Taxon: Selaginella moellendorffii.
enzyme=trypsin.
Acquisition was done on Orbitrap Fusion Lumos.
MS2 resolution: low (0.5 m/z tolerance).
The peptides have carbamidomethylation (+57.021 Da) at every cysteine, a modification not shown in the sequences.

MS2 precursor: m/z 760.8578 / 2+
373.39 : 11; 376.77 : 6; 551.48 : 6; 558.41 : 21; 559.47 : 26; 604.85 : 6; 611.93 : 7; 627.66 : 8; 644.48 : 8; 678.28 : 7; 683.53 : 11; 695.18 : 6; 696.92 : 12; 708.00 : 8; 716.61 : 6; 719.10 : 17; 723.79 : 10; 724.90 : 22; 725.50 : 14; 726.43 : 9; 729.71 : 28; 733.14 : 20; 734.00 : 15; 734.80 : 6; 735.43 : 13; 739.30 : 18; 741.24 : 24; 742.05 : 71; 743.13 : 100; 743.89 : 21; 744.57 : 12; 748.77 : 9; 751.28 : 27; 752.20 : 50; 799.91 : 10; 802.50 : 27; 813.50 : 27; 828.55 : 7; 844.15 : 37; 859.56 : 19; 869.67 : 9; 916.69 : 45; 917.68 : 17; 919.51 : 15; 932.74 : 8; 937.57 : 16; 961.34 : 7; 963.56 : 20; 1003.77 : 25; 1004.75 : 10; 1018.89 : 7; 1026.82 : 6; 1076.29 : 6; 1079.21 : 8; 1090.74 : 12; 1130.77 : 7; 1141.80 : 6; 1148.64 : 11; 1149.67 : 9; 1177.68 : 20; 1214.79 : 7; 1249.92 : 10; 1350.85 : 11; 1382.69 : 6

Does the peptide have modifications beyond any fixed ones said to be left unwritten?
No, nothing to report.

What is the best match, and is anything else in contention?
{"AGGASSSSGGPFGQTPR": "99%"}

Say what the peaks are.
373.39 = y3, 558.41 = y5, 644.48 = b9-H2O, 696.92 = y15(2+), 716.61 = y16-H2O(2+), 725.50 = y16(2+), 752.20 = parent-H2O(2+), 802.50 = y7, 859.56 = y8, 916.69 = y9, 917.68 = y9 13C, 963.56 = b12, 1090.74 = y11, 1148.64 = b14, 1149.67 = b14 13C, 1177.68 = y12

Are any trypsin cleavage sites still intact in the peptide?
Zero missed sites.

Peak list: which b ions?
b12 and b14.

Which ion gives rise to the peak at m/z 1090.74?
m/z 1090.74 is y11: the last 11 residues (SSGGPFGQTPR), charge 1+.

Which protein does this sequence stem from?
Uncharacterized protein (SELMODRAFT_422742, D8SJE5), residues 252 to 268 (shared; other genes: 1).